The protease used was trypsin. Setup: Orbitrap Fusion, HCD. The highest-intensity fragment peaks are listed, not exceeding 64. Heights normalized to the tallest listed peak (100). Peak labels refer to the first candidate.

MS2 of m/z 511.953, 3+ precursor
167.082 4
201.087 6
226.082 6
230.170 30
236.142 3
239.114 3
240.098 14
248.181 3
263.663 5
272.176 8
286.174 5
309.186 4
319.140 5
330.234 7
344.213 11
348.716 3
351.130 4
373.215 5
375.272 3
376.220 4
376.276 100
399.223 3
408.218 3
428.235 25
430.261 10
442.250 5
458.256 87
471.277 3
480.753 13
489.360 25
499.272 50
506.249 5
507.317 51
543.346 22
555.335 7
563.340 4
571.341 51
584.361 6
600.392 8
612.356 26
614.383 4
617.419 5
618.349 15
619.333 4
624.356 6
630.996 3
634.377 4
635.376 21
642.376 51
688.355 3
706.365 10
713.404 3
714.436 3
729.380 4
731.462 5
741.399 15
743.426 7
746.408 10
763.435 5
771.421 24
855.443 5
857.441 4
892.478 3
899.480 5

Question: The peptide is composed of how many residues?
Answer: Residue count: 9.

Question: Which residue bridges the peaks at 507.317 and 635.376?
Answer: The distance between the peaks is 128.059, which fits the residue mass of glutamine (Q), 128.059.

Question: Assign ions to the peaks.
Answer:
internal AE	201.087
whole tag	230.170
b1	344.213
y1	376.276
a2	430.261
b2	458.256
y2	507.317
a3	543.346
b3	571.341
a4	614.383
y3-NH3	618.349
y3	635.376
b4	642.376
a5	743.426
y4-NH3	746.408
y4	763.435
b5	771.421
y5	892.478
b6	899.480

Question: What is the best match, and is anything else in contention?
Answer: (+229.16)-NNIAEQQMK(+229.16), 0.99

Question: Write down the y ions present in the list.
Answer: y1, y2, y3, y4 and y5.

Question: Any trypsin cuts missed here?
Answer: Zero.

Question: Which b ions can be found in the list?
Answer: b1, b2, b3, b4, b5 and b6.

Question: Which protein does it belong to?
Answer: Coiled-coil and C2 domain-containing protein 1-like (l(2)gd1, Q9VKJ9), residues 492 to 500.